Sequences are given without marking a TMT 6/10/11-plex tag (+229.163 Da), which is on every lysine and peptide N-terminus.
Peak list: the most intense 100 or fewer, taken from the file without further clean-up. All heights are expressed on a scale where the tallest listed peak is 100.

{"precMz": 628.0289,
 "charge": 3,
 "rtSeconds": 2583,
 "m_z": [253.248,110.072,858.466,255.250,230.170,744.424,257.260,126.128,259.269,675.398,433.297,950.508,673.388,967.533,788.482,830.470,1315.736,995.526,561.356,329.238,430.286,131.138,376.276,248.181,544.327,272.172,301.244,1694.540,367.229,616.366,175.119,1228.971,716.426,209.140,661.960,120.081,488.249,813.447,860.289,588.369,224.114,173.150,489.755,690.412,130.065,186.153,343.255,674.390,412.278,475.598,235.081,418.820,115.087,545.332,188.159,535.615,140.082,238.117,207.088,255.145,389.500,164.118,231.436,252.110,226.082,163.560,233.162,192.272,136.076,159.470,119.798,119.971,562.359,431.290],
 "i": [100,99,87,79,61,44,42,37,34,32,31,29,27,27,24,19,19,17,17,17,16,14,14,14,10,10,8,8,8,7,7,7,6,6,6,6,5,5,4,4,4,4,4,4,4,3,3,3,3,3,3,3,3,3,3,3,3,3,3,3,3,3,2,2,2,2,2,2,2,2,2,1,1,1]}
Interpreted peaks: 376.276 (y1 +K), 433.297 (y2 +G), 561.356 (y3 +Q), 675.398 (y4 +N), 788.482 (y5 +I), 329.238 (b1 +V), 430.286 (b2 +T), 616.366 (b3 +W), 673.388 (b4 +G), 744.424 (b5 +A), 858.466 (b6 +N), 995.526 (b7 +H), 544.327 (y3-NH3), 412.278 (b2-H2O), 489.755 (b7-NH3^2), 301.244 (a1), 588.369 (a3), 716.426 (a5), 830.470 (a6), 967.533 (a7), 224.114 (internal NH-CO), 252.110 (internal NH), 110.072 (immonium H), 230.170 (whole tag), 126.128 (tag reporter), 131.138 (tag reporter), 431.290 (b2 isotope), 545.332 (y3-NH3 isotope), 562.359 (y3 isotope), 674.390 (b4 isotope)
Match: VTWGANHVINQGK - confident, 99%
Modified residues: only the fixed ones; Explained intensity: 58%; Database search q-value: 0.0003; Protein match: Xyloglucan endotransglucosylase/hydrolase (KIW84_046060, A0A9D5ASM8); Residues: 37-49; Organism: Pisum sativum

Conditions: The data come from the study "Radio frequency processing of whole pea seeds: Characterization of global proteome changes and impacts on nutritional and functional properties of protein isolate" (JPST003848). Sampled organism(s): Lathyrus oleraceus subsp. oleraceus. Sample conditions: material: seed protein isolate. The proteins were cleaved with trypsin. The spectra were recorded on Q Exactive.